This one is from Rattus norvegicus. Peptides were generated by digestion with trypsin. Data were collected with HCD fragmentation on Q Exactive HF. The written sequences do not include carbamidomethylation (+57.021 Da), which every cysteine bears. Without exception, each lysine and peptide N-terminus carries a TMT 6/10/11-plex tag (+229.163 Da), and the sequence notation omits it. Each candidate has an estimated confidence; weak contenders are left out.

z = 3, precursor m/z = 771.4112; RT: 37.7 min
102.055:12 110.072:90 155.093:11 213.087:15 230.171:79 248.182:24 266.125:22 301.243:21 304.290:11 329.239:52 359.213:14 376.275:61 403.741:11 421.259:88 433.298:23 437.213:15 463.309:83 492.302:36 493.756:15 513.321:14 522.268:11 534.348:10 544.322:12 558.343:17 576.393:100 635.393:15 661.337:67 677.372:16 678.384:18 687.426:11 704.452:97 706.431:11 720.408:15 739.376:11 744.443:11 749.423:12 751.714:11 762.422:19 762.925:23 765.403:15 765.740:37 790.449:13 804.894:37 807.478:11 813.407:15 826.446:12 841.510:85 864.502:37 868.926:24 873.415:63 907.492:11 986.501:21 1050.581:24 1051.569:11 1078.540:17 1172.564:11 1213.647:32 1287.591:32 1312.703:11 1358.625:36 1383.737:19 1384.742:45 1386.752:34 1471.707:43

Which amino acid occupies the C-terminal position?
That is lysine (K).

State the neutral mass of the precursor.
2311.212 Da, obtained as 3 × (m/z − 1.00728).

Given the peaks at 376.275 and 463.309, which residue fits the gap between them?
The separation is 87.034, consistent with serine (S) at residue mass 87.032.

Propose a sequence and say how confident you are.
- ETSNPDLGEDAIHQLSK	confident

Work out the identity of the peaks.
- y1, 376.275
- y2, 463.309
- y3, 576.393
- y4, 704.452
- y5, 841.510
- y5^2, 421.259
- y7^2, 513.321
- y11^2, 720.408
- y13^2, 826.446
- b1, 359.213
- b4, 661.337
- b6, 873.415
- b7, 986.501
- b9, 1172.564
- b10, 1287.591
- b11, 1358.625
- b12, 1471.707
- b13^2, 804.894
- b14^2, 868.926
- y4-NH3, 687.426
- parent-H2O^3, 765.403
- parent-NH3^3, 765.740
- int PD, 213.087
- int HQ, 266.125
- int DAIH, 437.213
- Imm-E, 102.055
- Imm-H, 110.072
- cleaved tag, 230.171

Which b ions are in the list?
b1, b4, b6, b7, b9, b10, b11, b12, b13 and b14.

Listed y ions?
y1, y2, y3, y4, y5, y7, y11 and y13.

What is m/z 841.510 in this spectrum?
Ion y5 is the peak at m/z 841.510: the last 5 residues (HQLSK), charge 1+.

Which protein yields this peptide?
WD repeat-containing protein 75 (Wdr75, A6INT4), residues 793 to 809.